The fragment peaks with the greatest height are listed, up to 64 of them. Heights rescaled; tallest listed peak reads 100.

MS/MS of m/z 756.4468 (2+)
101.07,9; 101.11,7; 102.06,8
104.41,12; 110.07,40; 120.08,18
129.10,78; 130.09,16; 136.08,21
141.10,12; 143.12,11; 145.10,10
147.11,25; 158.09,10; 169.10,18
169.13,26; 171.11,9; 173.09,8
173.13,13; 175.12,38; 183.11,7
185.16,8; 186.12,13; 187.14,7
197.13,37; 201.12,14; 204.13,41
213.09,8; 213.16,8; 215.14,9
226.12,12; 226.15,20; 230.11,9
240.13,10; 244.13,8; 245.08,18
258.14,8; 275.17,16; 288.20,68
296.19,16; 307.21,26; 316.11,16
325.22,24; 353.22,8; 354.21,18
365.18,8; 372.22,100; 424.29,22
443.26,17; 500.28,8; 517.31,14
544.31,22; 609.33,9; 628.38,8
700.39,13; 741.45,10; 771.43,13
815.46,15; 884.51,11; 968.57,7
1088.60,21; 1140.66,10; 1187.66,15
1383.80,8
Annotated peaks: 147.11: y_1 +K; 204.13: y_2 +G; 275.17: y_3 +A; 372.22: y_4 +P; 443.26: y_5 +A; 544.31: y_6 +T; 700.39: y_8 +GV; 771.43: y_9 +A; 884.51: y_10 +I; 1088.60: y_12 +GF; 1187.66: y_13 +V; 1383.80: y_15 +PV; 226.15: b_2 +KP; 325.22: b_3 +V; 424.29: b_4 +V; 628.38: b_6 +GF; 741.45: b_7 +I; 968.57: b_10 +AGV; 1140.66: b_12 +TA; 129.10: y_1-H2O; 130.09: y_1-NH3; 186.12: y_2-H2O; 258.14: y_3-NH3; 354.21: y_4-H2O; 307.21: b_3-H2O; 101.11: a_1; 141.10: internal AP-CO; 145.10: internal TA-CO; 169.10: internal AP; 169.13: internal PV-CO; 173.09: internal TA; 173.13: internal VT-CO; 183.11: internal VT-H2O; 197.13: internal PV; 201.12: internal VT; 226.12: internal PAG; 240.13: internal APA; 296.19: internal PVV; 353.22: internal PVVG; 500.28: internal PVVGF; 120.08: F immonium
Proposed peptides:
- KPVVGFIAGVTAPAGK (99%)
Mods: none | Molecular formula: C71H118N18O18 | Precursor error: -5.4 ppm | Bond coverage: 13 of 15 | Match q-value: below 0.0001 | Protein match: Succinate--CoA ligase [ADP-forming] subunit alpha (sucD, A0ABR4RC28) | Residues: 233-248

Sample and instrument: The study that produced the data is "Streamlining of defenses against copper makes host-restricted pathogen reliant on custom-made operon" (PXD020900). The sample comes from Bordetella bronchiseptica. The sample: material: cells; medium: Stainer-Scholte medium. Digestion: trypsin. Tandem mass spectra were obtained on Q Exactive.